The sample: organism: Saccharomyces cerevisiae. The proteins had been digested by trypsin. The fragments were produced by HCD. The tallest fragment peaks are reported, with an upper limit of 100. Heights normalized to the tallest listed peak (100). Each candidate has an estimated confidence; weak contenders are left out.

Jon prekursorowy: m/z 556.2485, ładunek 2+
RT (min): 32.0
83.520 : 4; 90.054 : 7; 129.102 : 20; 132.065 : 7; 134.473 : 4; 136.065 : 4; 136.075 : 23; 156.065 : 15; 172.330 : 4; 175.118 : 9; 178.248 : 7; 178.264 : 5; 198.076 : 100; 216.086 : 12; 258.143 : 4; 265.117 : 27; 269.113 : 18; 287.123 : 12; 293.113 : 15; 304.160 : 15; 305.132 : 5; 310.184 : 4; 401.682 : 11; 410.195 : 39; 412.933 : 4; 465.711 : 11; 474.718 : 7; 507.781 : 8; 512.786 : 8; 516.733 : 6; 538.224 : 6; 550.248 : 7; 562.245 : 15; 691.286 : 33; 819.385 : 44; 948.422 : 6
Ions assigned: Y immonium = 136.075, y1 = 175.118, EK internal = 258.143, a2 = 265.117, b2 = 293.113, y2 = 304.160, y6-NH3^2+ = 401.682, y6^2+ = 410.195, y7-H2O^2+ = 465.711, y7^2+ = 474.718, b4 = 550.248, y4 = 562.245, y5 = 691.286, y6 = 819.385, y7 = 948.422
Matches:
* YEKEEEER, 99%
Modifications: none | Precursor mass error: -0.4 ppm | Intensity explained: 51% | Neutral mass: 1110.482 Da | Order not shown by the fragments: none